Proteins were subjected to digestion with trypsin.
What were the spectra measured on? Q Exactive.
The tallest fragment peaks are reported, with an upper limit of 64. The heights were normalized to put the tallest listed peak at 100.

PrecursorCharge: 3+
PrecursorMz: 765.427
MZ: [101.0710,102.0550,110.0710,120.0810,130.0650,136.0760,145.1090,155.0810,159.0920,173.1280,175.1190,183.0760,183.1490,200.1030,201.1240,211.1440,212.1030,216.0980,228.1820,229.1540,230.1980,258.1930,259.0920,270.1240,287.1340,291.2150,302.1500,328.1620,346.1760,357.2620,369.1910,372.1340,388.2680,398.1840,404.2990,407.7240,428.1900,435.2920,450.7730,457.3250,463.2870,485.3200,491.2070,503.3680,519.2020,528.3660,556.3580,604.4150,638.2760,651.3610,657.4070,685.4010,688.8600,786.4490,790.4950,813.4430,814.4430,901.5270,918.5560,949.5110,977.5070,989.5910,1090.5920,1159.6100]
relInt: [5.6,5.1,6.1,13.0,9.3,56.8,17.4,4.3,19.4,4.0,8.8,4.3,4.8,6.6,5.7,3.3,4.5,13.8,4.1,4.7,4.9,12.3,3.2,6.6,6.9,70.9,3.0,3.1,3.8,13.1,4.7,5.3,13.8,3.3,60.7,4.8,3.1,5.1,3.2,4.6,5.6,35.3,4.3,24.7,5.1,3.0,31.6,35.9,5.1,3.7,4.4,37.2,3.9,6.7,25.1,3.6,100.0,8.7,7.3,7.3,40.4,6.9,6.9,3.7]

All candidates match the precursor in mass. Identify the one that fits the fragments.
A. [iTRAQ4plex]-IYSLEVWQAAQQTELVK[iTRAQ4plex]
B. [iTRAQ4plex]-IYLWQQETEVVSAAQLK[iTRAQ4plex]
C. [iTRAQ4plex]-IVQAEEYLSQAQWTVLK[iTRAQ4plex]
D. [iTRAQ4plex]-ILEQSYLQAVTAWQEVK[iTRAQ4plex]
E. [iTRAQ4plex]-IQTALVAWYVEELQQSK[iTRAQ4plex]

Answer: C

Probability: 99%
Matched peaks:
101.0710	immonium Q
102.0550	immonium E
136.0760	immonium Y
145.1090	tag ion
159.0920	immonium W
173.1280	internal LS-CO
200.1030	internal QA
201.1240	internal LS
216.0980	internal SQ
230.1980	a1
258.1930	b1
259.0920	internal EE
287.1340	internal SQA
291.2150	y1
328.1620	internal QAQ
357.2620	b2
404.2990	y2
450.7730	y6-H2O++
457.3250	a3
485.3200	b3
503.3680	y3
528.3660	a4
556.3580	b4
604.4150	y4
657.4070	a5
685.4010	b5
786.4490	a6
790.4950	y5
814.4430	b6
901.5270	y6-NH3
918.5560	y6
949.5110	a7
977.5070	b7
989.5910	y7
1090.5920	b8
1159.6100	b9-H2O